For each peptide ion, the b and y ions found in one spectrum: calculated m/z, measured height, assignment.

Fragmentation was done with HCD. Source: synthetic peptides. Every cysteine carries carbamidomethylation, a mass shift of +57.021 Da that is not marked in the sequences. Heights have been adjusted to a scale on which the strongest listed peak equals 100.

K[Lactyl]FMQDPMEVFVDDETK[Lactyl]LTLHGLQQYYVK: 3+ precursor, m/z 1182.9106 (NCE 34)
147.113;19 (y1)
246.181;18 (y2)
348.192;100 (b2)
409.245;18 (y3)
479.232;52 (b3)
572.308;8 (y4)
722.318;22 (b5)
828.425;11 (y6)
998.531;32 (y8)
1135.589;43 (y9)
1349.721;20 (y11)
1364.681;33 (y22^2)
1462.805;14 (y12)

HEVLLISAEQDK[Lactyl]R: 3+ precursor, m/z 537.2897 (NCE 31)
175.119;35 (y1)
240.134;1 (b4^2)
245.635;1 (y3^2)
267.109;15 (b2)
296.676;1 (b5^2)
309.664;2 (y4^2)
366.177;20 (b3)
374.185;2 (y5^2)
375.235;57 (y2)
396.734;11 (b7^2)
409.704;3 (y6^2)
432.253;1 (b8^2)
453.220;7 (y7^2)
479.261;50 (b4)
490.262;26 (y3)
592.345;100 (b5)
618.317;41 (b11^2)
618.321;41 (y4)
705.429;18 (b6)
747.363;36 (y5)
792.461;3 (b7)
818.400;29 (y6)
863.499;1 (b8)
905.432;42 (y7)
992.541;1 (b9)
1018.516;3 (y8)
1131.600;1 (y9)

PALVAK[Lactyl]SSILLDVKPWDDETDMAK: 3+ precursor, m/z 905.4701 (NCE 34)
147.113;22 (y1)
169.097;97 (b2)
218.150;15 (y2)
282.181;83 (b3)
349.190;13 (y3)
381.250;23 (b4)
452.287;17 (b5)
464.217;6 (y4)
565.265;8 (y5)
604.250;8 (y10^2)
652.403;10 (b6)
668.298;6 (y11^2)
694.308;11 (y6)
809.335;11 (y7)
826.467;6 (b8)
924.362;9 (y8)
939.551;6 (b9)
988.488;8 (y17^2)
1032.004;11 (y18^2)
1110.441;8 (y9)
1132.062;12 (y19^2)
1167.580;6 (y20^2)
1207.494;100 (y10)
1273.656;7 (y22^2)
1280.746;8 (b12)
1335.589;22 (y11)
1434.657;10 (y12)
1549.684;10 (y13)
1662.768;11 (y14)

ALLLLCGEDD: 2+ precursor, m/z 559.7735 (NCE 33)
134.045;35 (y1)
185.128;59 (b2)
249.072;56 (y2)
298.213;100 (b3)
378.114;2 (y3)
411.297;35 (b4)
435.136;6 (y4)
524.381;4 (b5)
595.166;20 (y5)
684.411;1 (b6)
708.250;6 (y6)
741.433;1 (b7)
821.335;1 (y7)
870.475;1 (b8)